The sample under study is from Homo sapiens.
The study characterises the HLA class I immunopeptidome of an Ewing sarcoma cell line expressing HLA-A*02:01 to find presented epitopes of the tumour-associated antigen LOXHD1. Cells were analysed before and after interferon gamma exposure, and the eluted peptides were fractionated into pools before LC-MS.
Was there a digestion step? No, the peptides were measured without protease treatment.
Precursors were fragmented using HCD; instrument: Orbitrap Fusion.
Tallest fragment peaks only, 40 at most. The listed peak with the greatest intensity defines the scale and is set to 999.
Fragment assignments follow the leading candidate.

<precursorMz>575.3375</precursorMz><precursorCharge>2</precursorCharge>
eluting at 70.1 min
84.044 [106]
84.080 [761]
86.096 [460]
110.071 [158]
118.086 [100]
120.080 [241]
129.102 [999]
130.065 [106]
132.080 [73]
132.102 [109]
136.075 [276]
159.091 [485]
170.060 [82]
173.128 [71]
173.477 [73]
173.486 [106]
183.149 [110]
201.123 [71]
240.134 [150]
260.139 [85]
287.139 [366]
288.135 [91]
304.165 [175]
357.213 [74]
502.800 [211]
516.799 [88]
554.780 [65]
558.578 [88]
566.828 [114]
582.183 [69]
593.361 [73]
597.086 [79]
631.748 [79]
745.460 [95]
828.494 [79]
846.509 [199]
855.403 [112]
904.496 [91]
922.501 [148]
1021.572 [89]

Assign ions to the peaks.
84.044 (immonium E-H2O), 84.080 (immonium K-NH3), 86.096 (immonium L/I), 118.086 (y1), 120.080 (immonium F), 159.091 (immonium W), 304.165 (y2), 357.213 (b3), 516.799 (b8^2+), 566.828 (prec-NH3^2+), 745.460 (b6), 828.494 (b7-H2O), 846.509 (b7), 904.496 (y7-H2O), 922.501 (y7), 1021.572 (y8)

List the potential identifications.
KVEKFLTWV
Reliability: very high, 99%
Other possibilities: none

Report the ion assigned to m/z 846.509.
The ion observed at m/z 846.509 is b7. It represents the first 7 residues (KVEKFLT), charge 1+.

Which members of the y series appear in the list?
y1, y2, y7 and y8.